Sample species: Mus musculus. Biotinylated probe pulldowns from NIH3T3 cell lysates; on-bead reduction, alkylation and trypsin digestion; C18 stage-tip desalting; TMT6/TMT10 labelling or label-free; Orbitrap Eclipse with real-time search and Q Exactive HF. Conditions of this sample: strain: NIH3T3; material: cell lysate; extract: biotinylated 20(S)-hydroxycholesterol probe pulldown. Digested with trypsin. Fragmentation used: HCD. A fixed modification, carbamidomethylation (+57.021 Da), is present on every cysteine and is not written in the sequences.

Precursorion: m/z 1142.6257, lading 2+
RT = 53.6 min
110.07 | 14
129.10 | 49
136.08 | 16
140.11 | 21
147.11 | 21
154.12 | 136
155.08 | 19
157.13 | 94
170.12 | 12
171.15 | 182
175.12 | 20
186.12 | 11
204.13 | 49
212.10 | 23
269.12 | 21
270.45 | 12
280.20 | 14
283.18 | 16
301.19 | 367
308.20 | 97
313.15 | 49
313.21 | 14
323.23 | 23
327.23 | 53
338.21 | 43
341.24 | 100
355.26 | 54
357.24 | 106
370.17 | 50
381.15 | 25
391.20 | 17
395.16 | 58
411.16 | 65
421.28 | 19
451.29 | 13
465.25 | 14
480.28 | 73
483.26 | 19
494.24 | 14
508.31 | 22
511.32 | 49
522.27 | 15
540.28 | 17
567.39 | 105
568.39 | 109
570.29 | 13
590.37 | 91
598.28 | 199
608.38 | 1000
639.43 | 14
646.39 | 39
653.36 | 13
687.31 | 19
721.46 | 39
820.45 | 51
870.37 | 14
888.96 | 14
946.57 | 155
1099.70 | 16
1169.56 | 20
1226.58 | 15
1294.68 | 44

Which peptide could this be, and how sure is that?
#1 [-17.0265]-QILLGPNTGLSGGM[+15.9949]PGALPPLPGK, 99%

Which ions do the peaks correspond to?
mz,ion
147.11,y1+
204.13,y2+
301.19,y3+
511.32,y5+
608.38,y6+
721.46,y7+
946.57,y10+
1294.68,y14+
888.96,y19++
338.21,b3+
451.29,b4+
508.31,b5+
820.45,b8+
129.10,y1-H2O+
186.12,y2-H2O+
283.18,y3-H2O+
155.08,int GP
212.10,int PN
269.12,int GPN
308.20,int LPP
313.15,int PNT
370.17,int GPNT
421.28,int LPPL
483.26,int PNTGL
570.29,int PNTGLS

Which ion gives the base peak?
At m/z 608.38 the ion is y6+, which denotes the last 6 residues (PPLPGK), charge 1+.

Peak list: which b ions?
b3, b4, b5 and b8.

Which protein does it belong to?
Mitochondrial import receptor subunit TOM22 homolog (Tomm22, Q9CPQ3), residues 118 to 141.